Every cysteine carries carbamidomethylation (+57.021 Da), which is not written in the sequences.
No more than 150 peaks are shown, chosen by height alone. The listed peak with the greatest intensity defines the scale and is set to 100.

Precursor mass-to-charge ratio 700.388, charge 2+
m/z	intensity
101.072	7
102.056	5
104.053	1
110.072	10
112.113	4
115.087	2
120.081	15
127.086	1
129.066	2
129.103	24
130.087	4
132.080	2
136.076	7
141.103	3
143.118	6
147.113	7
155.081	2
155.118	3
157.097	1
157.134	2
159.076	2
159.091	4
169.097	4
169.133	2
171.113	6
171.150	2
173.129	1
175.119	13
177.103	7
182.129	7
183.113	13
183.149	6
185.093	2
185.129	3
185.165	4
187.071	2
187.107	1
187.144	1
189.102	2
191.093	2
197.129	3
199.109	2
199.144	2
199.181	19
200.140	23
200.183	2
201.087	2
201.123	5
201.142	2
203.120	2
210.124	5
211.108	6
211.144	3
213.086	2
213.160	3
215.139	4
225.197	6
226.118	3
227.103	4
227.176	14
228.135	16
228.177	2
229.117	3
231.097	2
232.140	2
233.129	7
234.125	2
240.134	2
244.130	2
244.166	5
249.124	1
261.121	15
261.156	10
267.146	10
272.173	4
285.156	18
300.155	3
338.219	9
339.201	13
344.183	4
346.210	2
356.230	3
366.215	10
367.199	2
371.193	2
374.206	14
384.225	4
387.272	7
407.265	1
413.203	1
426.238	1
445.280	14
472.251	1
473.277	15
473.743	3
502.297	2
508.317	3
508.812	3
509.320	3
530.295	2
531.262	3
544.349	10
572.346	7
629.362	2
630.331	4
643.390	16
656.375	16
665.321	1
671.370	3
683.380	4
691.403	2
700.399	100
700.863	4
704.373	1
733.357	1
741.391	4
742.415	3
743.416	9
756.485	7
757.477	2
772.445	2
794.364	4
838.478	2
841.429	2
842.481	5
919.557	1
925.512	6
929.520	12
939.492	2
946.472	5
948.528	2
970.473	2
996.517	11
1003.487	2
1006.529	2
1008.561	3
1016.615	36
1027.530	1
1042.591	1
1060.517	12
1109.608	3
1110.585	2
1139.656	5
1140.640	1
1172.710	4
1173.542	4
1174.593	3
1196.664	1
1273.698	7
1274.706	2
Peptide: LLIGGGM[+15.9949]AYTFLK (fairly high)
Elemental formula: C66H106N14O17S; Explained intensity: 16%; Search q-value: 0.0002; Taxon: Streptomyces rimosus; Residues the ladder does not order: G6-M7, A8-Y9, F11-L12
Fragment annotation:
* 104.053 = immonium M
* 120.081 = immonium F
* 129.103 = y(1)-H2O
* 130.087 = y(1)-NH3
* 136.076 = immonium Y
* 147.113 = y(1)
* 199.181 = a(2)
* 200.183 = a(2) 13C
* 227.176 = b(2)
* 228.177 = b(2) 13C
* 407.265 = y(3)
* 473.743 = y(8)^2+
* 508.317 = y(4)
* 742.415 = y(6)
* 939.492 = y(9)-CH4SO
* 946.472 = y(8)
* 996.517 = y(10)-CH4SO
* 1003.487 = y(9)
* 1060.517 = y(10)
* 1109.608 = y(11)-CH4SO

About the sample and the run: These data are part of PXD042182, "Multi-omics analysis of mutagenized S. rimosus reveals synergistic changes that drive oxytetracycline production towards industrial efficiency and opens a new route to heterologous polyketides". The sample was taken from Streptomyces rimosus subsp. rimosus. Experimental condition: material: cells. Digestion of the proteins employed trypsin. Acquisition was done on Q Exactive HF. These are deconvoluted peaks, so an ion of higher charge, the precursor included, can appear at its 1+ m/z.